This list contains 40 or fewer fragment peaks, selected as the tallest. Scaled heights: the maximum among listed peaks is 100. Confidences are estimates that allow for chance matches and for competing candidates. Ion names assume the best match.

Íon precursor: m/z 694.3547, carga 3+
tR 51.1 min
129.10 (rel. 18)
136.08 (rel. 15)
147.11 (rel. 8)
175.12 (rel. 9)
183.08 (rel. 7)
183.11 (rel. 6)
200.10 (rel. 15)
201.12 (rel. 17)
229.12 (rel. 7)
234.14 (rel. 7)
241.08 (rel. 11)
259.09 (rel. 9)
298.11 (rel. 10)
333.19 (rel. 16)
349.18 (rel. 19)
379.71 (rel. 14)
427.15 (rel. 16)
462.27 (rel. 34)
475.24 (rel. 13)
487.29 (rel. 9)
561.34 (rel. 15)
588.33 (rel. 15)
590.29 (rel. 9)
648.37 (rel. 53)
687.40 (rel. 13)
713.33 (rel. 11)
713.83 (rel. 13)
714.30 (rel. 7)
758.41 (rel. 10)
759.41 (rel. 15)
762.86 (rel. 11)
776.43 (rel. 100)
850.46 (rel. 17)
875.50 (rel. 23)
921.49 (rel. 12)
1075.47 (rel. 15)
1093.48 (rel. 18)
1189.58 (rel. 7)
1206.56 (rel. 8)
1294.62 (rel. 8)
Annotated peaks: y1 +R 175.12 | y3 +SS 349.18 | y4 +L 462.27 | y5 +V 561.34 | y6 +S 648.37 | y7 +Q 776.43 | y8 +V 875.50 | b2 +EV 229.12 | b9 1093.48 | b10 +L 1206.56 | y7-H2O 758.41 | y7-NH3 759.41 | y7-H2O^2 379.71 | b9-H2O 1075.47 | a2 201.12 | immonium Y 136.08
Potential peptides:
- EVDQEKYSNLVQSVLSSR - firm
PTMs: none
Elemental formula: C88H145N25O33
Calculated monoisotopic mass: 2080.0437 Da
Error: -0.7 ppm
Intensity explained: 58%
Bonds covered: 9 of 17
From protein: Mitochondrial genome maintenance exonuclease 1 (MGME1, Q9BQP7)
Location: 46-63
Protein's organism: Homo sapiens
Order not shown by the fragments: E1-V2, D3-N9

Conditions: Sample organism: Homo sapiens. The fragments were produced by HCD.